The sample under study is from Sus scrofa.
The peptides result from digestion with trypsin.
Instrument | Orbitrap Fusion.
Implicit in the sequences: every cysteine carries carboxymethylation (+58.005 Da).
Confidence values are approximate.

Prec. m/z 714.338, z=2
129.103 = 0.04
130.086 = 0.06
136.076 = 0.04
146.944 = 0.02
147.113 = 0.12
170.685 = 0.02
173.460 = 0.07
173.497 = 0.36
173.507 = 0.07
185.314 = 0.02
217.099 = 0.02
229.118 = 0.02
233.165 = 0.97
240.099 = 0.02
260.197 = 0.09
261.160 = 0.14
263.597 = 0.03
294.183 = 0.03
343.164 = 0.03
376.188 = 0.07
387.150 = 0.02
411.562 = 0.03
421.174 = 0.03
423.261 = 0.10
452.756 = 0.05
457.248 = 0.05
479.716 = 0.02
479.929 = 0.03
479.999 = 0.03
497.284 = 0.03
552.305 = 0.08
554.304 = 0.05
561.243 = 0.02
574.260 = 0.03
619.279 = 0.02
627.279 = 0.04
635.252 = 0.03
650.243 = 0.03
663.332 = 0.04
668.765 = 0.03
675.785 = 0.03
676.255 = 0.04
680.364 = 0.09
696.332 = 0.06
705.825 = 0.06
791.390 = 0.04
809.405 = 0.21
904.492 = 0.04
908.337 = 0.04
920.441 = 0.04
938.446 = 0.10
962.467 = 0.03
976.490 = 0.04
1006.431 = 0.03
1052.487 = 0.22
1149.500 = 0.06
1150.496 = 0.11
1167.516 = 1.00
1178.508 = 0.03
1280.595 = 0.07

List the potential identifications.
FIDNEEQEYIK
Reliability: almost certain

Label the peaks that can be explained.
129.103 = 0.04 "y1-H2O"
130.086 = 0.06 "y1-NH3"
136.076 = 0.04 "immonium Y"
146.944 = 0.02 "unassigned"
147.113 = 0.12 "y1"
170.685 = 0.02 "unassigned"
173.460 = 0.07 "unassigned"
173.497 = 0.36 "unassigned"
173.507 = 0.07 "unassigned"
185.314 = 0.02 "unassigned"
217.099 = 0.02 "unassigned"
229.118 = 0.02 "internal ID"
233.165 = 0.97 "a2"
240.099 = 0.02 "unassigned"
260.197 = 0.09 "y2"
261.160 = 0.14 "b2"
263.597 = 0.03 "unassigned"
294.183 = 0.03 "unassigned"
343.164 = 0.03 "internal IDN"
376.188 = 0.07 "b3"
387.150 = 0.02 "internal EEQ"
411.562 = 0.03 "unassigned"
421.174 = 0.03 "internal QEY"
423.261 = 0.10 "y3"
452.756 = 0.05 "unassigned"
457.248 = 0.05 "unassigned"
479.716 = 0.02 "unassigned"
479.929 = 0.03 "unassigned"
479.999 = 0.03 "unassigned"
497.284 = 0.03 "unassigned"
552.305 = 0.08 "y4"
554.304 = 0.05 "unassigned"
561.243 = 0.02 "unassigned"
574.260 = 0.03 "unassigned"
619.279 = 0.02 "b5"
627.279 = 0.04 "unassigned"
635.252 = 0.03 "unassigned"
650.243 = 0.03 "unassigned"
663.332 = 0.04 "y5-NH3"
668.765 = 0.03 "unassigned"
675.785 = 0.03 "unassigned"
676.255 = 0.04 "unassigned"
680.364 = 0.09 "y5"
696.332 = 0.06 "unassigned"
705.825 = 0.06 "precursor-NH3 2+"
791.390 = 0.04 "y6-H2O"
809.405 = 0.21 "y6"
904.492 = 0.04 "unassigned"
908.337 = 0.04 "unassigned"
920.441 = 0.04 "y7-H2O"
938.446 = 0.10 "y7"
962.467 = 0.03 "unassigned"
976.490 = 0.04 "unassigned"
1006.431 = 0.03 "unassigned"
1052.487 = 0.22 "y8"
1149.500 = 0.06 "y9-H2O"
1150.496 = 0.11 "y9-NH3"
1167.516 = 1.00 "y9"
1178.508 = 0.03 "unassigned"
1280.595 = 0.07 "y10"

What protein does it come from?
Annexin A1 (ANXA1, P19619), residues 13 to 23; it is shared, with other genes numbering 6.

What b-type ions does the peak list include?
b2, b3 and b5.

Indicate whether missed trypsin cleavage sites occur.
Missed sites: 0.